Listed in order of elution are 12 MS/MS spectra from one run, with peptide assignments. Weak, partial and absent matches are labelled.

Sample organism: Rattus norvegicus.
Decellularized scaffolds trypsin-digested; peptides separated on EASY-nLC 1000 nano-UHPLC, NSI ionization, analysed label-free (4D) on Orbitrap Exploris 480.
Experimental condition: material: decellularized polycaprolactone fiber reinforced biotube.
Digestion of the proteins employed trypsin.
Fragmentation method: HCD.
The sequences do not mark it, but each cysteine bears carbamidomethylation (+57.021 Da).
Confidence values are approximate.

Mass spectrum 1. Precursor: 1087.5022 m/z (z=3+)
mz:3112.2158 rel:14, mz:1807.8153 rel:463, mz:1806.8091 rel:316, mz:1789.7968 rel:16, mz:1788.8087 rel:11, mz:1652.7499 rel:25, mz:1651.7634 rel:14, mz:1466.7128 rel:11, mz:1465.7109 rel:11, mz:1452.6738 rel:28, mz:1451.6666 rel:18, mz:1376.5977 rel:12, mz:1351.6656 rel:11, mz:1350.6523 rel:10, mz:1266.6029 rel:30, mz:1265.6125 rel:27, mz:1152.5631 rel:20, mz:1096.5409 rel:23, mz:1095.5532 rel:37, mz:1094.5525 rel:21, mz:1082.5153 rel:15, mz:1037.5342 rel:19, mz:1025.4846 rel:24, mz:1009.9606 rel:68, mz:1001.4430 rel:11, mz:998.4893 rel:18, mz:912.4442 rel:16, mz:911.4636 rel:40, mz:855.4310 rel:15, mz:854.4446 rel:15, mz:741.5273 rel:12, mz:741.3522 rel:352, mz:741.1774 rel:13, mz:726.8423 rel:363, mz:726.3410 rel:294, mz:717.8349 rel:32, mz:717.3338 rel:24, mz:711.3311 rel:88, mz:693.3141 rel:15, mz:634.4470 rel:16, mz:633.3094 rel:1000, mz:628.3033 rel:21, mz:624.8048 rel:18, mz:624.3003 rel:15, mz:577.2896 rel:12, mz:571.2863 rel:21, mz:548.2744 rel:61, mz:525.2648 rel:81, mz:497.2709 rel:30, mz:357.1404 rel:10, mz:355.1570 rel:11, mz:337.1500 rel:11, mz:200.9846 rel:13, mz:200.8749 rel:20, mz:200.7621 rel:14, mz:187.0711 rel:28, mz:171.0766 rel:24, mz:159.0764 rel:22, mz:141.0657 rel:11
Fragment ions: no ion series assigned
Leading candidate: unidentified

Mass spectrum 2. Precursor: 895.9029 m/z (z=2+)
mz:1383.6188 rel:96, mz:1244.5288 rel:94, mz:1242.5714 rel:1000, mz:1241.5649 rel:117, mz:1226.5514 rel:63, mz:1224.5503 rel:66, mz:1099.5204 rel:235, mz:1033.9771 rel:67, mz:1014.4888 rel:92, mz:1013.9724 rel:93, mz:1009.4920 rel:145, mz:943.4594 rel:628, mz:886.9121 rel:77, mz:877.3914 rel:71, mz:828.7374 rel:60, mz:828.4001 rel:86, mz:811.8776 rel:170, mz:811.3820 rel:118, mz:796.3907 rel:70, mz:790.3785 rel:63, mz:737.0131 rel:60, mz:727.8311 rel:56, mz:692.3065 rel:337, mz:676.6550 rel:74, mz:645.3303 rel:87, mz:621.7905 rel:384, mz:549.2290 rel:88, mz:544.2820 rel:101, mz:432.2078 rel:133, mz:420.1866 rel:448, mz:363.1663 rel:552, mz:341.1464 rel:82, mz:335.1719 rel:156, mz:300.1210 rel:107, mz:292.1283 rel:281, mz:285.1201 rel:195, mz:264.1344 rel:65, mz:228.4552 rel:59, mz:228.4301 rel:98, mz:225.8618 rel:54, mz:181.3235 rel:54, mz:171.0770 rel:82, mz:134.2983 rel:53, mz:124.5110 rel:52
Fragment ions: no ion series assigned
Leading candidate: no reliable match

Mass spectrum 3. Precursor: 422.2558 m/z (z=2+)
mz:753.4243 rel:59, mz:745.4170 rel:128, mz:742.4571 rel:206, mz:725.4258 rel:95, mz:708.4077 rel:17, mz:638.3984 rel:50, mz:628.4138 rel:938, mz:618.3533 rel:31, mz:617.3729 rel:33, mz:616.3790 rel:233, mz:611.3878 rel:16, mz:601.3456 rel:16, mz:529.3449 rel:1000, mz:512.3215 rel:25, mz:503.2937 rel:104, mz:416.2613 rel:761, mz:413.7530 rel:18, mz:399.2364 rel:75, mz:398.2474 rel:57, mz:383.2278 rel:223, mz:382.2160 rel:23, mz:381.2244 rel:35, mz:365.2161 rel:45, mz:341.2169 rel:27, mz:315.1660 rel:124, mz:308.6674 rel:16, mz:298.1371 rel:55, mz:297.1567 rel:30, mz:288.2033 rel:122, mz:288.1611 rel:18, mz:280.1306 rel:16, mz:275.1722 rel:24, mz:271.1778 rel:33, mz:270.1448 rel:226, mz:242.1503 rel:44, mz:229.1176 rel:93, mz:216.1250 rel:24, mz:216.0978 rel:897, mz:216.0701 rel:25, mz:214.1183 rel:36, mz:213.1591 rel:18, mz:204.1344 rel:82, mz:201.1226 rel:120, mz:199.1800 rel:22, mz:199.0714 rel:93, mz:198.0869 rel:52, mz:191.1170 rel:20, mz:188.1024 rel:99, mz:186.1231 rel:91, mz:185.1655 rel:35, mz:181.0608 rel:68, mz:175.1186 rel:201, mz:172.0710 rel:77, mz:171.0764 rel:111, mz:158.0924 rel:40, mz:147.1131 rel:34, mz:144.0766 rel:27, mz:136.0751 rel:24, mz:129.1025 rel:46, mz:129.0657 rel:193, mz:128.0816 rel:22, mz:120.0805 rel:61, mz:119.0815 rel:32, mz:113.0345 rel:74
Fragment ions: 175.1186 is y1; 288.2033 is y2; 416.2613 is y3; 529.3449 is y4; 628.4138 is y5; 742.4571 is y6; 216.0978 is b2; 315.1660 is b3; 158.0924 is y1-NH3; 271.1778 is y2-NH3; 398.2474 is y3-H2O; 399.2364 is y3-NH3; 512.3215 is y4-NH3; 611.3878 is y5-NH3; 725.4258 is y6-NH3; 198.0869 is b2-H2O; 199.0714 is b2-NH3; 297.1567 is b3-H2O; 298.1371 is b3-NH3; 188.1024 is a2; 185.1655 is int(VI-CO); 186.1231 is int(NV-CO); 213.1591 is int(VI); 214.1183 is int(NV); 242.1503 is int(IQ); 341.2169 is int(VIQ)
Leading candidate: TNVIQLR, probability 0.95
Mods: none
Formula: C36H66N12O11
Monoisotopic mass: 842.4974 Da
Matched intensity: 68%
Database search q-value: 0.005

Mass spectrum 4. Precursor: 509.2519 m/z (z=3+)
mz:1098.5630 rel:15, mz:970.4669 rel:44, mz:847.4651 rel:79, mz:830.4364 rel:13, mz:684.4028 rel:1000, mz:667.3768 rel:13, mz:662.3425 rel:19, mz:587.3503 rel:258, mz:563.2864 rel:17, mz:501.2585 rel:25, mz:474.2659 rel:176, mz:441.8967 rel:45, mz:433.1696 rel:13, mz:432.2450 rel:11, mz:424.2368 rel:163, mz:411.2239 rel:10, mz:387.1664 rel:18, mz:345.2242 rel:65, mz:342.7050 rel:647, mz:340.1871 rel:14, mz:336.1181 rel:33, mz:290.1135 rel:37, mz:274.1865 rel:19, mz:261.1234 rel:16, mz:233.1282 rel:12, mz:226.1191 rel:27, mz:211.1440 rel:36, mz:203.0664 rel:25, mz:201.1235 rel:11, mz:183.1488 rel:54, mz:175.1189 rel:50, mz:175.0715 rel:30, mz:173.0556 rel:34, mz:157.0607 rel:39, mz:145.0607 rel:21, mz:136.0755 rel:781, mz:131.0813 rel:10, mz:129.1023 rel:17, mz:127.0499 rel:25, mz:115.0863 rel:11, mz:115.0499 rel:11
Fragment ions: 432.2450 is y4; 563.2864 is y5; 970.4669 is y8; 1098.5630 is y9; 662.3425 is y11++; 441.8967 is y11+++; 203.0664 is b2; 129.1023 is y1-H2O; 175.0715 is a2; 136.0755 is imm(Y)
Leading candidate: SDPQKPFYMVGEK, probability 0.70; alternatively something unlisted, probability 0.30

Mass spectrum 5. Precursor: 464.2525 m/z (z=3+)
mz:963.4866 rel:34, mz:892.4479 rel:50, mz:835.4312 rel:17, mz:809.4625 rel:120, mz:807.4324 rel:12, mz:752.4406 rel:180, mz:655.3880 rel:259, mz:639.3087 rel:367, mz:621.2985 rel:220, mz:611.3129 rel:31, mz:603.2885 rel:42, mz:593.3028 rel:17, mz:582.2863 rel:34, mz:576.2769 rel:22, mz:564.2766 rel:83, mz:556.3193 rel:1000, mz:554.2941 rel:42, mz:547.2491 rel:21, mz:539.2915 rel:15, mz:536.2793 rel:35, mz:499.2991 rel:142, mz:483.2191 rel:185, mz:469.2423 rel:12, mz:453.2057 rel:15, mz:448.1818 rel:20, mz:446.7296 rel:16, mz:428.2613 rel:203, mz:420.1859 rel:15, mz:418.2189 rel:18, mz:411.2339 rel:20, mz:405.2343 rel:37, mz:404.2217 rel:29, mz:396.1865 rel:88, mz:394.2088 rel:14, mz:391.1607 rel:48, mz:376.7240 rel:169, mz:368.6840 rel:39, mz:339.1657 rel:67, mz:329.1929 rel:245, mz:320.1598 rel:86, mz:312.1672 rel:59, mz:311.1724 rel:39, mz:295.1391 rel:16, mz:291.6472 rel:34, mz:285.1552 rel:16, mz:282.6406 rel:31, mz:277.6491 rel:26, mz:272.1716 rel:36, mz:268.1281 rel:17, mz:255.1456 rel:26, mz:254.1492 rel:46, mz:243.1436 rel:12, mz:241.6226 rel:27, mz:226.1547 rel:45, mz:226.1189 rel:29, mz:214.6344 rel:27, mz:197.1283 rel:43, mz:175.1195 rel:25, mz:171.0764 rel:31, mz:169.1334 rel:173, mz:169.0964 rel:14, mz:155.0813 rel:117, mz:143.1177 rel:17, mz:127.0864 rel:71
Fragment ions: no ion series assigned
Leading candidate: no peptide assigned

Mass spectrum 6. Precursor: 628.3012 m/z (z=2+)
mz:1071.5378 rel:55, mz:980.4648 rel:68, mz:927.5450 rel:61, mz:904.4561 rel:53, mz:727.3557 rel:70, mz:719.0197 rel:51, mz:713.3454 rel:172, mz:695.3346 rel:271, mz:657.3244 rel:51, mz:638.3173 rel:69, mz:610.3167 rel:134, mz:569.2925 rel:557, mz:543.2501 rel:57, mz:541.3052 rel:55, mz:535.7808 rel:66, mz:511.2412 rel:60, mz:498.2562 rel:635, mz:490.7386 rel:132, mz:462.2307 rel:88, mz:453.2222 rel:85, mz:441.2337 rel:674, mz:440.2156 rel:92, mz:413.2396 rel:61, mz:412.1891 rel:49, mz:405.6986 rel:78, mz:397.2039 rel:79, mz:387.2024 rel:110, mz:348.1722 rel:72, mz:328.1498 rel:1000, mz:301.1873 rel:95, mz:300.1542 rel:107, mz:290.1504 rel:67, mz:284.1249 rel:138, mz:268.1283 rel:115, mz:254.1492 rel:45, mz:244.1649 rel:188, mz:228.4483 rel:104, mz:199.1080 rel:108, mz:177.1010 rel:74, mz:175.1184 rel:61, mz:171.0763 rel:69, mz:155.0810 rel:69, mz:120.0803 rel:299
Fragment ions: no ion series assigned
Leading candidate: no peptide assigned

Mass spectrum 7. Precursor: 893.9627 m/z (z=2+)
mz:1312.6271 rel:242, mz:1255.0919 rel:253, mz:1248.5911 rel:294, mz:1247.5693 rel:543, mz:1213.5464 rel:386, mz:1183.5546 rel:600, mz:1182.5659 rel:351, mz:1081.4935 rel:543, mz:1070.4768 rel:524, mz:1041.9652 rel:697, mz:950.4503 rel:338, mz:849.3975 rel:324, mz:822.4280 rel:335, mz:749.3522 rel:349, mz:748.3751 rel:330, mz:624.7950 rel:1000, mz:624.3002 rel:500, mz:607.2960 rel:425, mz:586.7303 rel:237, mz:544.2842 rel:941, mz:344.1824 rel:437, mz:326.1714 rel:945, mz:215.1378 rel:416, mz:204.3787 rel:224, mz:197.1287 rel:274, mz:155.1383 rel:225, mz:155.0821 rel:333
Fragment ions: no ion series assigned
Leading candidate: unidentified

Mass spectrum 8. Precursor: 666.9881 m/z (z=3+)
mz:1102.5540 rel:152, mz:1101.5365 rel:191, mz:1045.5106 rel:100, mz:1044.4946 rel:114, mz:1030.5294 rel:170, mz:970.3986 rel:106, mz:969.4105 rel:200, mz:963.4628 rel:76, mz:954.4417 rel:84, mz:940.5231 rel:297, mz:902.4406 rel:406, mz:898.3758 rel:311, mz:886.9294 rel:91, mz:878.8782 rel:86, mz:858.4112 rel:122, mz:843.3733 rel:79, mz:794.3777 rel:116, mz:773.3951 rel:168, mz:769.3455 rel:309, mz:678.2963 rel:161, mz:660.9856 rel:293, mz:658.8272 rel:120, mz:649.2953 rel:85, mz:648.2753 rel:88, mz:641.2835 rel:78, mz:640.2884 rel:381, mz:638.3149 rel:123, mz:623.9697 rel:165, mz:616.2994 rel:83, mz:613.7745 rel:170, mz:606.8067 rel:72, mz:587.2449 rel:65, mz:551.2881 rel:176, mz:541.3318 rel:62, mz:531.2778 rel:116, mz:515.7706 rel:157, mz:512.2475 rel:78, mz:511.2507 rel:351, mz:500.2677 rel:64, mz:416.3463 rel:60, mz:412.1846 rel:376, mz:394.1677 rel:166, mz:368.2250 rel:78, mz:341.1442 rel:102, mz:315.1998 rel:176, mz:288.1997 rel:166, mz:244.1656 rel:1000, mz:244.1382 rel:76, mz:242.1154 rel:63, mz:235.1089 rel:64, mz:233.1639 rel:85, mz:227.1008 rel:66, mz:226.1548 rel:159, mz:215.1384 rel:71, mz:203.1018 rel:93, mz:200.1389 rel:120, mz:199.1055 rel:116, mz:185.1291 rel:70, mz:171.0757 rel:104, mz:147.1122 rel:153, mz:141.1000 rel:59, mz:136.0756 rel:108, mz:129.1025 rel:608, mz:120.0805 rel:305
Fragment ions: no ion series assigned
Leading candidate: no confident match

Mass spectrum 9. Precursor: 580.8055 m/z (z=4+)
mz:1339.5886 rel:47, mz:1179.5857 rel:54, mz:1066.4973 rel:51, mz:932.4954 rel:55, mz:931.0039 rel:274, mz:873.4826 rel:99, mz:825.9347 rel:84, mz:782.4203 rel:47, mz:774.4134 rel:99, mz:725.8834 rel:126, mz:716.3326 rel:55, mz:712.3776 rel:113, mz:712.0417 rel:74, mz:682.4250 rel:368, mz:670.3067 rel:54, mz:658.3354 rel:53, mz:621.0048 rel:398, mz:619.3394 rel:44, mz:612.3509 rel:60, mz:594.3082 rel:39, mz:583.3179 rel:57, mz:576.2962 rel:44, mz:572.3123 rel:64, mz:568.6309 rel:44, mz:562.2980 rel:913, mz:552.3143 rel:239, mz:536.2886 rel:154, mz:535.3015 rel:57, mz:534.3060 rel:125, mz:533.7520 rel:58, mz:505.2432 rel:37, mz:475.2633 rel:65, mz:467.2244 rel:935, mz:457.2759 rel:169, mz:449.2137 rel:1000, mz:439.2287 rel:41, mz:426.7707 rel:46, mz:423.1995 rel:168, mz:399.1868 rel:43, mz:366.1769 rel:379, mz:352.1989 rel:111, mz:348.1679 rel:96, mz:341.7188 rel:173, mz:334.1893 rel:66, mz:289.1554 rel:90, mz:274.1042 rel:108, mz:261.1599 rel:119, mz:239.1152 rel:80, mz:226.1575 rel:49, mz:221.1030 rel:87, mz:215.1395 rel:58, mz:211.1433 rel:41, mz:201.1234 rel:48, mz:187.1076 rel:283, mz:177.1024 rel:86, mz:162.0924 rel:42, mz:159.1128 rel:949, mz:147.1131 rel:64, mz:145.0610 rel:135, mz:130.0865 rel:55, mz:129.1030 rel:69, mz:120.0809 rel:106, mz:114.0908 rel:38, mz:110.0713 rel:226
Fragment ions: 147.1131 is y1; 457.2759 is y4; 682.4250 is y6; 341.7188 is y6++; 426.7707 is y8++; 352.1989 is y10+++; 725.8834 is y13++; 782.4203 is y14++; 825.9347 is y15++; 931.0039 is y17++; 621.0048 is y17+++; 712.0417 is y20+++; 187.1076 is b2; 129.1030 is y1-H2O; 130.0865 is y1-NH3; 159.1128 is a2; 576.2962 is parent-H2O++++; 274.1042 is int(SGE); 110.0713 is imm(H); 712.3776 is y20+++ 13C
Leading candidate: SVSGEPLSLHCVSDGIPKPNVK, probability 0.90
Mods: only the fixed ones
Formula: C100H166N28O33S
Monoisotopic mass: 2319.1893 Da
Matched intensity: 38%
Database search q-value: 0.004

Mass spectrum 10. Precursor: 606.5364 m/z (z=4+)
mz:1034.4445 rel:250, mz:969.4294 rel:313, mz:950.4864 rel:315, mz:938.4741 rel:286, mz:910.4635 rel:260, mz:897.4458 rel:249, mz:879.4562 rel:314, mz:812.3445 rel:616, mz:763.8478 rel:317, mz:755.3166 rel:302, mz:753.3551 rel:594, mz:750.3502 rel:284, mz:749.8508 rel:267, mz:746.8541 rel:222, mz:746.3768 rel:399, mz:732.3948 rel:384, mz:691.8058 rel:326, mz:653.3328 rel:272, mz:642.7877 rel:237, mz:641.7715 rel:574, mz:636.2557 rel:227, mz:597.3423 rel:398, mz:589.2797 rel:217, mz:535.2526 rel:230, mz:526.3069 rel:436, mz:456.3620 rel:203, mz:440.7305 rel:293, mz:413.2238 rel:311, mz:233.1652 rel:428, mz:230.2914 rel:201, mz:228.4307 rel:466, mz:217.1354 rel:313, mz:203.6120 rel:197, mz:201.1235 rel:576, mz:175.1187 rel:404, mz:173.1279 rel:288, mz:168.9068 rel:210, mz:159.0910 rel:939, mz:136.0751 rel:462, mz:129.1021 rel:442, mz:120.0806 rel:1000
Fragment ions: no ion series assigned
Leading candidate: no confident match

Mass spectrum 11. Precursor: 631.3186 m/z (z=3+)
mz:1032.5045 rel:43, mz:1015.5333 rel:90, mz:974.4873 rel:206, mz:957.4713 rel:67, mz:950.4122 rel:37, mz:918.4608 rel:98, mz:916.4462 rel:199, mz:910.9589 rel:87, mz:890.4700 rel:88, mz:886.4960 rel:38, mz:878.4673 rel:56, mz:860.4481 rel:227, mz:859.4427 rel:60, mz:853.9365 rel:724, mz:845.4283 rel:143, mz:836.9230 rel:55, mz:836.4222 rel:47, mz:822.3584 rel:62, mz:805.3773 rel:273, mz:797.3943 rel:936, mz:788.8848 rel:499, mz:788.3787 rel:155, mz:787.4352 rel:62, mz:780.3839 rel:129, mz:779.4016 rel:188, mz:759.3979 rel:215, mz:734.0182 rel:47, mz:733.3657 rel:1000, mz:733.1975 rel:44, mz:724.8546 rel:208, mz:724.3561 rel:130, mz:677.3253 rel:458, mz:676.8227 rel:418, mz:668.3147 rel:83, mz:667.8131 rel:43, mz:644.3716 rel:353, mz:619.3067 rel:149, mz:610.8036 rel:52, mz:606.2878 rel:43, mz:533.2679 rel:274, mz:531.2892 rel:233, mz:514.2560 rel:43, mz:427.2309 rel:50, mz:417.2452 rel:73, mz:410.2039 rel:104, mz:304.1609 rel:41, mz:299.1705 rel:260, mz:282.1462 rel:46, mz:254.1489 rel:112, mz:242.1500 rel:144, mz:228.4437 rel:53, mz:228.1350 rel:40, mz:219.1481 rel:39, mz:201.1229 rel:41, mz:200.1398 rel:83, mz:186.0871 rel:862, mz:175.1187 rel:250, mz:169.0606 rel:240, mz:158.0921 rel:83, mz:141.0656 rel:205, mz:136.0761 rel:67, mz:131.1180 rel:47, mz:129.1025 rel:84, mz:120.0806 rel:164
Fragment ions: no ion series assigned
Leading candidate: unidentified

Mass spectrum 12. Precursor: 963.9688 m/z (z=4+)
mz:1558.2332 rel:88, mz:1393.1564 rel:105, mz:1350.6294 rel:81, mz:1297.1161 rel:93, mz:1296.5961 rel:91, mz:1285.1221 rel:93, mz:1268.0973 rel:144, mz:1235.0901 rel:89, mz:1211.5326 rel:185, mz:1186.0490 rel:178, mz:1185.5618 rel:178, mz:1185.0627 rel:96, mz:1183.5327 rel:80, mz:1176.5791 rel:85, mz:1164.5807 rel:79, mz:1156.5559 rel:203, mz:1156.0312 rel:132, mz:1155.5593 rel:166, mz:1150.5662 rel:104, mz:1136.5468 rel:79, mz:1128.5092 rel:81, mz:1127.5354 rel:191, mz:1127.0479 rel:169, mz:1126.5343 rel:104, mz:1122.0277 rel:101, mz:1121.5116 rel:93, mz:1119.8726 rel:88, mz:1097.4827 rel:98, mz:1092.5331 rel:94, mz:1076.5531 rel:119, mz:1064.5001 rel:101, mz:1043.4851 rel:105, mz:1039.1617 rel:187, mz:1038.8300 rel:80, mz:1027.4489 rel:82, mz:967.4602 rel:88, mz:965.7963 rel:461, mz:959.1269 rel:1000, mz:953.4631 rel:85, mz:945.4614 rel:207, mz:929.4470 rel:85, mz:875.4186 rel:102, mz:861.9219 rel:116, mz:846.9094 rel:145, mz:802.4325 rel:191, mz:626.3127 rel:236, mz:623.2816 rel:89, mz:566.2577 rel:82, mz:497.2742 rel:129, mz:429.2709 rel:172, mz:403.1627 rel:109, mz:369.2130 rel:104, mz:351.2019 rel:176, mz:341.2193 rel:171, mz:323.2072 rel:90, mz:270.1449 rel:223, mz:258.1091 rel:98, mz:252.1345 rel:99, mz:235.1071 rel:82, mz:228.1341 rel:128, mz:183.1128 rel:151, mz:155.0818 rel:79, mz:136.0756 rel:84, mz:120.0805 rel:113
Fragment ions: no ion series assigned
Leading candidate: unassigned